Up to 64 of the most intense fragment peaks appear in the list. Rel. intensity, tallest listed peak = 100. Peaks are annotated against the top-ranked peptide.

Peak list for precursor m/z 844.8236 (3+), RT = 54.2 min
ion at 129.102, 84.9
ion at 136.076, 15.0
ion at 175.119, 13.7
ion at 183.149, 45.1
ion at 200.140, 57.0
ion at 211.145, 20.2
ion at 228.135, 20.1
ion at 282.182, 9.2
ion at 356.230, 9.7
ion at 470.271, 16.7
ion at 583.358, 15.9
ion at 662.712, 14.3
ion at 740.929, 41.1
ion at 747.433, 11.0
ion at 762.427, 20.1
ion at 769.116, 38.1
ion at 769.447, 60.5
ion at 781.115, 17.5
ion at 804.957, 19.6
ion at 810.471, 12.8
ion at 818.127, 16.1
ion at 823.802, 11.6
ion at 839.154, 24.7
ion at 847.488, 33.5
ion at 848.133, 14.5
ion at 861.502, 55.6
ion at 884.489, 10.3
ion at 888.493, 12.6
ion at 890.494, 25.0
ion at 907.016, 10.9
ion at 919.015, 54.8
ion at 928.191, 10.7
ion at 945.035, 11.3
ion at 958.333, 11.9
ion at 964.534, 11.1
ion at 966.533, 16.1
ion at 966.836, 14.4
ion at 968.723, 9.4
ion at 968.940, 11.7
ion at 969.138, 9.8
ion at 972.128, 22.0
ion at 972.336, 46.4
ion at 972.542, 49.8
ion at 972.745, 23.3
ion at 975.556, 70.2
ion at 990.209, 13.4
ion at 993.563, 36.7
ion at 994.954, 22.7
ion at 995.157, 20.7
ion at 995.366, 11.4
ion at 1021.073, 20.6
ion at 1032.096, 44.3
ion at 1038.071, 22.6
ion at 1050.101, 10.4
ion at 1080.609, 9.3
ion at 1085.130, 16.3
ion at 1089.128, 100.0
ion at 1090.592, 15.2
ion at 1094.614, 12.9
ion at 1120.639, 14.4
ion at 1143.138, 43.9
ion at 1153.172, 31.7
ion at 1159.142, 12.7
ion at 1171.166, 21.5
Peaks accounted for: 175.119: y1, 740.929: y13(2+), 804.957: y14(2+), 861.502: y15(2+), 919.015: y16(2+), 975.556: y17(2+), 1032.096: y18(2+), 1089.128: y19(2+), 1153.172: y20(2+), 769.116: y20(3+), 228.135: b2, 356.230: b3, 470.271: b4, 583.358: b5, 1080.609: y19-NH3(2+), 1050.101: b19-NH3(2+), 1171.166: b21-NH3(2+), 200.140: a2, 839.154: prec-NH3(3+), 769.447: y20(3+) 13C
Plausible peptides:
* NIKNLLDLQPEEAIAAILRLER: 0.90
PTMs: none
Chemical formula: C112H194N32O34
Precursor error: +2.2 ppm
Explained intensity: 44%
Backbone bonds with an ion: 9 of 21
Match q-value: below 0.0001
Source protein: DNA topoisomerase (ATP-hydrolyzing) (Amuc_1286, B2URM6)
Protein positions: 610-631
Protein's organism: Akkermansia muciniphila
Stretches of unproven order: N1-I2, P10-E21

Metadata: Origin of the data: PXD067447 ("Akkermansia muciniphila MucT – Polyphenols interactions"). Sample source (organism): Akkermansia muciniphila ATCC BAA-835. Sample details: strain: MucT (ATCC BAA-835); material: cells; medium: basal medium; treatment: vehicle control; time: 21 h. Protein cleavage by trypsin. Instrument = Orbitrap Exploris 480; fragmentation = HCD.